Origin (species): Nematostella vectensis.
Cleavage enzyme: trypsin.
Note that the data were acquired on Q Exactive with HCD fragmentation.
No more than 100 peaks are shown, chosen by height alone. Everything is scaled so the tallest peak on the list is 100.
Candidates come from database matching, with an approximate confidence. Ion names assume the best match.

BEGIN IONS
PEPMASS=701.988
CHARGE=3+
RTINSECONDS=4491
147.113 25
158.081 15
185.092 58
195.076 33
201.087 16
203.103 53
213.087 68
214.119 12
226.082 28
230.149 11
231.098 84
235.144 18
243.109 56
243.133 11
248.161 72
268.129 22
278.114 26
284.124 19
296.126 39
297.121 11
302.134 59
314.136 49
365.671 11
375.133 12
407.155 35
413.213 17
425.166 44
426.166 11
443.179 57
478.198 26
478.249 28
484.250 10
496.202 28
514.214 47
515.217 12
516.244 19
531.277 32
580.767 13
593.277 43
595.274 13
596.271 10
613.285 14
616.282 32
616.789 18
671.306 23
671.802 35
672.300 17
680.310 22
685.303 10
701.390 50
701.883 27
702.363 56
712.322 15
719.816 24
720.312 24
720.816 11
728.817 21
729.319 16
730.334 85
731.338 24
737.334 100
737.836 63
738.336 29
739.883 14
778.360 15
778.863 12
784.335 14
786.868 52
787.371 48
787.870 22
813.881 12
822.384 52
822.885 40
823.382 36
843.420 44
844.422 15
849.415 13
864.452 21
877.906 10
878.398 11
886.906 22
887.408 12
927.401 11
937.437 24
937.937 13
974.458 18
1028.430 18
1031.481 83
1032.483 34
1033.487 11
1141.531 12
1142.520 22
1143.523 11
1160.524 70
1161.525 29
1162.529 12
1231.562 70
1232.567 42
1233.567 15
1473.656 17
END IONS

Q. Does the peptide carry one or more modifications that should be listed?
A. No, there is none to report.

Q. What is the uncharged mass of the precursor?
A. 2102.942 Da, where the mass equals 3 times (m/z − 1.00728).

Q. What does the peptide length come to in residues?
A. Length: 19 residues.

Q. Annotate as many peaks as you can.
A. 147.113 is y1, 201.087 is EA internal, 203.103 is a2, 213.087 is b2-H2O, 214.119 is VN internal, 230.149 is y2-H2O, 231.098 is b2, 243.109 is NQ internal, 248.161 is y2, 284.124 is TEA-H2O internal, 302.134 is TEA internal, 314.136 is b3-H2O, 365.671 is y6^2+, 413.213 is y7-H2O^2+, 443.179 is b4-H2O, 478.249 is y4, 514.214 is b5-H2O, 515.217 is b5-H2O isotope, 516.244 is y9^2+, 580.767 is y10^2+, 593.277 is y5, 613.285 is b6-H2O, 616.282 is y11^2+, 616.789 is y11^2+ isotope, 671.306 is y12-H2O^2+, 671.802 is y12-NH3^2+, 672.300 is y12-NH3^2+ isotope, 680.310 is y12^2+, 712.322 is y6-H2O, 728.817 is y13-NH3^2+, 729.319 is y13-NH3^2+ isotope, 730.334 is y6, 731.338 is y6 isotope, 737.334 is y13^2+, 737.836 is y13^2+ isotope, 738.336 is y13^2+ 2nd isotope, 778.360 is y14-NH3^2+, 778.863 is y14-NH3^2+ isotope, 786.868 is y14^2+, 787.371 is y14^2+ isotope, 787.870 is y14^2+ 2nd isotope, 813.881 is y15-NH3^2+, 822.384 is y15^2+, 822.885 is y15^2+ isotope, 823.382 is y15^2+ 2nd isotope, 843.420 is y7, 844.422 is y7 isotope, 877.906 is y16-H2O^2+, 886.906 is y16^2+, 887.408 is y16^2+ isotope, 927.401 is b9-NH3, 937.437 is y17^2+, 937.937 is y17^2+ isotope, 974.458 is y8, 1031.481 is y9, 1032.483 is y9 isotope, 1033.487 is y9 2nd isotope, 1142.520 is y10-H2O, 1143.523 is y10-H2O isotope, 1160.524 is y10, 1161.525 is y10 isotope, 1162.529 is y10 2nd isotope, 1231.562 is y11, 1232.567 is y11 isotope, 1233.567 is y11 2nd isotope, 1473.656 is y13

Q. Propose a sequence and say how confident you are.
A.
1. ETTEAVNQAEGMIHDTETK (firm, 99%)

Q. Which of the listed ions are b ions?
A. b2.

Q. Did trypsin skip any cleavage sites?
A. No.

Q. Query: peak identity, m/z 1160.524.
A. The ion at m/z 1160.524 is y10, corresponding to the last 10 residues (EGMIHDTETK), charge 1+.

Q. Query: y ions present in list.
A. y1, y2, y4, y5, y6, y7, y8, y9, y10, y11, y12, y13, y14, y15, y16 and y17.